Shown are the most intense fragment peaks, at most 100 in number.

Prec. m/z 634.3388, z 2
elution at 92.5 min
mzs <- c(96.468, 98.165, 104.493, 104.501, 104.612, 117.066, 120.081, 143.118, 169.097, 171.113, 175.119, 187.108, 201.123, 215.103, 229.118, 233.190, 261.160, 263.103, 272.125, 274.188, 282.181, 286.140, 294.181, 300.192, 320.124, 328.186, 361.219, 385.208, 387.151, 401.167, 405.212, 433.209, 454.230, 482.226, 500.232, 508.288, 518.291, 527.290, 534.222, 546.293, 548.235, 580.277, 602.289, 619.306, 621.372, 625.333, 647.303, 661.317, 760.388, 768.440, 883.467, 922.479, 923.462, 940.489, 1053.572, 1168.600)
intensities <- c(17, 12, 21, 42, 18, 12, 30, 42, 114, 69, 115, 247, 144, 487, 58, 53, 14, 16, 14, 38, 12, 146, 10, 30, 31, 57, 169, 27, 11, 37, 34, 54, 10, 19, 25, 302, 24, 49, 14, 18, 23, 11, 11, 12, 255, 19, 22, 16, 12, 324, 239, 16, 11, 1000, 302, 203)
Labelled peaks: 175.119 y1 | 274.188 y2 | 361.219 y3 | 508.288 y4 | 621.372 y5 | 768.440 y6 | 883.467 y7 | 940.489 y8 | 1053.572 y9 | 527.290 y9++ | 1168.600 y10 | 215.103 b2 | 328.186 b3 | 385.208 b4 | 500.232 b5 | 647.303 b6 | 760.388 b7 | 922.479 y8-H2O | 923.462 y8-NH3 | 482.226 b5-H2O | 187.108 a2 | 300.192 a3 | 619.306 a6 | 625.333 parent-H2O++ | 143.118 IG-CO internal | 171.113 IG internal | 201.123 DI-CO internal | 229.118 DI internal | 261.160 FL internal | 263.103 DF internal | 286.140 DIG internal | 320.124 GDF internal | 401.167 DIGD internal | 433.209 IGDF internal | 120.081 imm(F)
Call: VDIGDFLFSVR, 99%
Modifications: none
Calculated mass: 1266.6608 Da
Precursor mass error: +1.7 ppm
Precursor neutral mass: 1266.663 Da
Stretches of unproven order: none

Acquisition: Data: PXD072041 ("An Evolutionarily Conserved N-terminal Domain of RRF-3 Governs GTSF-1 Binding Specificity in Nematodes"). Species listed for the study: Caenorhabditis briggsae and Pristionchus pacificus. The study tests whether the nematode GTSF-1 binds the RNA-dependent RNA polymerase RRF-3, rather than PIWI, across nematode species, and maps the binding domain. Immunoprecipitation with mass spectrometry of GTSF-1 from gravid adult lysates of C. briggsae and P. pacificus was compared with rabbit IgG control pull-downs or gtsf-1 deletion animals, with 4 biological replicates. Conditions of this sample: material: whole animals (gravid adults); genotype: wild type; treatment: IgG control (rabbit IgG); time: adult; extract: immunoprecipitation. Protease used: trypsin. MS/MS on Q Exactive Plus, fragmentation by HCD.